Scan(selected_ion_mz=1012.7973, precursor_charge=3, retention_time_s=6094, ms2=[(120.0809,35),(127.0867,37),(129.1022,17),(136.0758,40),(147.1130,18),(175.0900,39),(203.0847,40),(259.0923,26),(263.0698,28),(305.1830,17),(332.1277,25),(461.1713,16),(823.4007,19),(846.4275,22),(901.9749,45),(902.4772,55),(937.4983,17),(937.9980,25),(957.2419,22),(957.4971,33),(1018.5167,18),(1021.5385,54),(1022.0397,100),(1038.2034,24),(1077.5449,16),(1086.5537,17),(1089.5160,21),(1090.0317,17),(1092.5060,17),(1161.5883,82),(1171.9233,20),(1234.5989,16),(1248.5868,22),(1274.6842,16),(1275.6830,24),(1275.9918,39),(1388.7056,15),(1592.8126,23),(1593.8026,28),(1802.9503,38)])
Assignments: 147.11: y1; 1161.59: y9; 1274.68: y10; 1388.71: y11; 1592.81: y13; 1802.95: y15; 901.97: y15^2+; 937.50: y16^2+; 1021.54: y18^2+; 263.07: b2; 129.10: y1-H2O; 1077.54: y19-NH3^2+; 120.08: immonium F; 902.48: y15^2+ 13C; 938.00: y16^2+ 13C; 1022.04: y18^2+ 13C; 1275.68: y10 13C; 1593.80: y13 13C
Best match: DM(+15.99)MDATNAEPAAPIGFNLPEEFQERVK
Probability correct: 80%
Also possible: DMM(+15.99)DATNAEPAAPIGFNLPEEFQERVK (prob. 5%)
Measured neutral mass: 3035.370 Da

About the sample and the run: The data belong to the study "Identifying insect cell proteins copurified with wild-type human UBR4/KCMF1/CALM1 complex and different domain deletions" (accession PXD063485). Derived from Trichoplusia ni. The protease used was trypsin. Precursors were fragmented using HCD; instrument: Orbitrap Exploris 480.